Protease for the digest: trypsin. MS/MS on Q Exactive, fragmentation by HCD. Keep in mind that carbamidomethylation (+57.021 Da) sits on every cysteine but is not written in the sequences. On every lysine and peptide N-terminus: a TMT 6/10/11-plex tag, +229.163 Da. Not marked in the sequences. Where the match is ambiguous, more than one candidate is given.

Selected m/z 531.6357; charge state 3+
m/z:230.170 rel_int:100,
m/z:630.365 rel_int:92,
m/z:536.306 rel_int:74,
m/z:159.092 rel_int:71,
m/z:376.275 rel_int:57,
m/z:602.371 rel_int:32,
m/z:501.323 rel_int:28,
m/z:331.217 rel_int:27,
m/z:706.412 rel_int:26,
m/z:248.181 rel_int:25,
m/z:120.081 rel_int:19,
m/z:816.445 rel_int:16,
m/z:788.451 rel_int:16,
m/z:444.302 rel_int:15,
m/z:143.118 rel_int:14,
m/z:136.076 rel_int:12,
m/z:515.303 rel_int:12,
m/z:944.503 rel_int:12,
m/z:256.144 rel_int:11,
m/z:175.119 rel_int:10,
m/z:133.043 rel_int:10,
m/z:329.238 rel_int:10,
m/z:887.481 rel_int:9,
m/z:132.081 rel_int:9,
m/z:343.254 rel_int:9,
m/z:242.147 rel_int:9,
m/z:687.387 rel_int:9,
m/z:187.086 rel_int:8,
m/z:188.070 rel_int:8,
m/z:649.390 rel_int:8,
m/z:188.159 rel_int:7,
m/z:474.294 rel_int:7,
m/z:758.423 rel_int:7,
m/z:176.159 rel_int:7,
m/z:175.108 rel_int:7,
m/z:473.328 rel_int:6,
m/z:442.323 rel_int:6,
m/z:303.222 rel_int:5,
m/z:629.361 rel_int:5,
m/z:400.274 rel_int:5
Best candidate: TLGEWAGLCK
P(correct): 99%
PTMs: only the fixed ones
Chemical formula: C66[13C]8H119N15[15N]2O19S
Intensity explained: 75%
Backbone bonds with an ion: 9 of 9
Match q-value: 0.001
Neutral mass: 1591.885 Da
Order not fixed by the main ion series: none
Ion assignments:
* 230.17 = cleaved tag
* 630.37 = b4
* 536.31 = y2
* 159.09 = Imm-W
* 376.28 = y1
* 602.37 = a4
* 501.32 = b3
* 331.22 = b1
* 706.41 = y4
* 816.45 = b5
* 788.45 = a5
* 444.30 = b2
* 944.50 = b7
* 133.04 = Imm-C(cam)
* 887.48 = b6
* 242.15 = int. AGL
* 649.39 = y3
* 473.33 = a3
* 303.22 = a1